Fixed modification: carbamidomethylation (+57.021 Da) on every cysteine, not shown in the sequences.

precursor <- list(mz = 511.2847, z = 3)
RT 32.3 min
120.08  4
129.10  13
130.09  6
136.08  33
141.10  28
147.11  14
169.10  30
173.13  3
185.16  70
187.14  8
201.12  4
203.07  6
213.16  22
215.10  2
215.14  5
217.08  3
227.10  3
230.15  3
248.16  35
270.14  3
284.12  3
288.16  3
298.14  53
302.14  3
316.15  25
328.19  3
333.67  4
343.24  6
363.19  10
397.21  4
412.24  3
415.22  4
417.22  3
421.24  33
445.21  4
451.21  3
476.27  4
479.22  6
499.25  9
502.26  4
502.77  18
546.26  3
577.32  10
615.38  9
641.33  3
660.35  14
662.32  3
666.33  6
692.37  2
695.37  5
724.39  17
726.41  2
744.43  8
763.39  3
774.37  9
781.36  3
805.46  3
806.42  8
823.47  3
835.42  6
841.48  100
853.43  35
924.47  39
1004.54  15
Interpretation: LVN(+0.98)SLYPEGSKPVK
Est. probability: 0.99
Elemental formula: C70H114N16O22
Source protein: Transgelin (Tagln, P37804)
Protein's organism: Mus musculus
Measured neutral mass: 1530.832 Da
Marked peaks: y8+ = 841.48 | a2+ = 185.16 | int(N(+0.98)SL-H2O) = 298.14 | y8++ = 421.24 | Y immonium = 136.08 | int(N(+0.98)SL) = 316.15 | b2+ = 213.16 | y9++ = 502.77 | y9+ = 1004.54 | y1+ = 147.11 | y12++ = 660.35 | y1-H2O+ = 129.10 | y6+ = 615.38 | int(PEGSK) = 499.25 | y7+ = 744.43 | y1-NH3+ = 130.09 | y3+ = 343.24 | int(N(+0.98)S) = 203.07 | int(N(+0.98)SLY) = 479.22 | b4+ = 415.22 | b4-H2O+ = 397.21 | int(SL) = 201.12 | y8-H2O+ = 823.47 | int(VN(+0.98)S) = 302.14 | int(SL-CO) = 173.13 | int(PE) = 227.10 | y8-H2O++ = 412.24 | int(PEG) = 284.12 | b3+ = 328.19 | int(VN(+0.98)) = 215.10 | y7-H2O+ = 726.41

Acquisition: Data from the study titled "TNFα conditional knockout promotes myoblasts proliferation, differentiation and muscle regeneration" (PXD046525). Sample: Mus musculus. The sample: material: primary myoblasts; genotype: floxed control (Tnf flox); time: 2 days differentiation; extract: cytoplasmic protein fraction. The digest was prepared with trypsin. The measurements used Orbitrap Exploris 480 as the mass spectrometer and HCD for fragmentation.